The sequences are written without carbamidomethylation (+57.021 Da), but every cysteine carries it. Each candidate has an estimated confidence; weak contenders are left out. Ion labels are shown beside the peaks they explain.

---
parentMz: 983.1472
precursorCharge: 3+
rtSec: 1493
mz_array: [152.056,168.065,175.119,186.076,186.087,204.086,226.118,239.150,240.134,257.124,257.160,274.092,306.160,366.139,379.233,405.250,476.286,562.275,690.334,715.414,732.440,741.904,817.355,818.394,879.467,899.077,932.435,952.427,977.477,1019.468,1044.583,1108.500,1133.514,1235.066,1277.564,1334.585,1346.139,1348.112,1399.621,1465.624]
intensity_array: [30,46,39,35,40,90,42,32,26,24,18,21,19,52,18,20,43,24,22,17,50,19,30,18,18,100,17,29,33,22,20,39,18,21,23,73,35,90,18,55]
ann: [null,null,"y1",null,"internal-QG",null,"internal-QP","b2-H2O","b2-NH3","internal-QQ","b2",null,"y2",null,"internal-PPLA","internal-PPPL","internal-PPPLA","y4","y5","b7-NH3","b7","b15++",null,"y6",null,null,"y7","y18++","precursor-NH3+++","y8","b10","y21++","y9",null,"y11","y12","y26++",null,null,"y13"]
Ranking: {"KQPPPLAPQSPQGGVMGGSNSNQQQQMR": "99%"}
Mass error: +0.3 ppm; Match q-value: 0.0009; Order not fixed by the main ion series: K1-Q2, P3-A7, P8-S10, P11-V15, G18-S19

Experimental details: The peptides come from proteins digested with trypsin. Peptide fragmentation: HCD.